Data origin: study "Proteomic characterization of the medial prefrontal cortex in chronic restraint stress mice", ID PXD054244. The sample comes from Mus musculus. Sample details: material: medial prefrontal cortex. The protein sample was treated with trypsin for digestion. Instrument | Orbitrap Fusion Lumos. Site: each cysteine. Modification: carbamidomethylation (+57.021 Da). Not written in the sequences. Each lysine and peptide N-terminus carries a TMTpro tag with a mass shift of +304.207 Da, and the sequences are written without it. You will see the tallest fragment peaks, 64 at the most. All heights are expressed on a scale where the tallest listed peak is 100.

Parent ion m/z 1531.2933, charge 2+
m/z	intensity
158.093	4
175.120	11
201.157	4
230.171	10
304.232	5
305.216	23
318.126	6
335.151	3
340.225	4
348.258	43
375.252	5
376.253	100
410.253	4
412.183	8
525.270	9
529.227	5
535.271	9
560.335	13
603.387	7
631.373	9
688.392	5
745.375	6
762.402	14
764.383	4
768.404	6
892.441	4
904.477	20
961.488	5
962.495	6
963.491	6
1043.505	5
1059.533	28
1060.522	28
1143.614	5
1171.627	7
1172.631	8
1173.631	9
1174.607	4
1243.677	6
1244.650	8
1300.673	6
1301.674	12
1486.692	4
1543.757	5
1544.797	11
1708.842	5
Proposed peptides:
1. APSAGTDGPLALYGWGALPAENISLCR: 99%
Calculated mass: 3060.5663 Da
Bond coverage: 15 of 26
Residues whose order the peaks leave open: P2-S3, T6-D7, P9-L10, A11-Y13, G14-W15, G16-A17, P19-E21, N22-I23, S24-L25
Matched peaks: 376.25 is b1 | 348.26 is a1 | 1059.53 is y9 | 305.22 is whole tag | 904.48 is b7 | 762.40 is y6 | 560.34 is b3 | 175.12 is y1 | 535.27 is y4 | 631.37 is b4 | 1173.63 is y10 iso1 | 525.27 is internal PAENI | 1172.63 is y10 | 412.18 is internal PAEN | 1171.63 is b10 | 963.49 is b8 iso2 | 962.50 is b8 iso1 | 1300.67 is y12 | 745.38 is y6-NH3 | 318.13 is y2-NH3 | 961.49 is b8 | 529.23 is internal PSAGTD | 1543.76 is y14 | 688.39 is b5 | 158.09 is y1-NH3 | 335.15 is y2